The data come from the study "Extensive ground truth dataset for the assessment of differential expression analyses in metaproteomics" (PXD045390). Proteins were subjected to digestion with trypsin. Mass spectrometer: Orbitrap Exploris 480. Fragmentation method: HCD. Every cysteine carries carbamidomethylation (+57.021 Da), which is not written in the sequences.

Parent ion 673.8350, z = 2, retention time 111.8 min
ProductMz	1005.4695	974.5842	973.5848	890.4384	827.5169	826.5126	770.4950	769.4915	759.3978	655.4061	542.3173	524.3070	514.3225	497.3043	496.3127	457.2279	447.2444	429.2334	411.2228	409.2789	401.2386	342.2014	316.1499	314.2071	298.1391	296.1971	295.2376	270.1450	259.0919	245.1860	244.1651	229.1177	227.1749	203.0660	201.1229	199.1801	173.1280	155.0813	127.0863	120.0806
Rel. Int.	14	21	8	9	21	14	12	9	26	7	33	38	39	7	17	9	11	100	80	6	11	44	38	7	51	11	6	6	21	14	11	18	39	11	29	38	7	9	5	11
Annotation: 759.40 -> y7 | 890.44 -> y8 +M | 1005.47 -> y9 +D | 229.12 -> b2 +DL | 342.20 -> b3 +L | 457.23 -> b4 +D | 201.12 -> a2 | 314.21 -> a3 | 429.23 -> a4
Best match: DLLDMPESITGR
Confidence: probable, 90%
Close rivals: none found
Molecular formula: C56H95N15O21S
Calculated monoisotopic mass: 1345.6548 Da
Bonds covered: 4 of 11
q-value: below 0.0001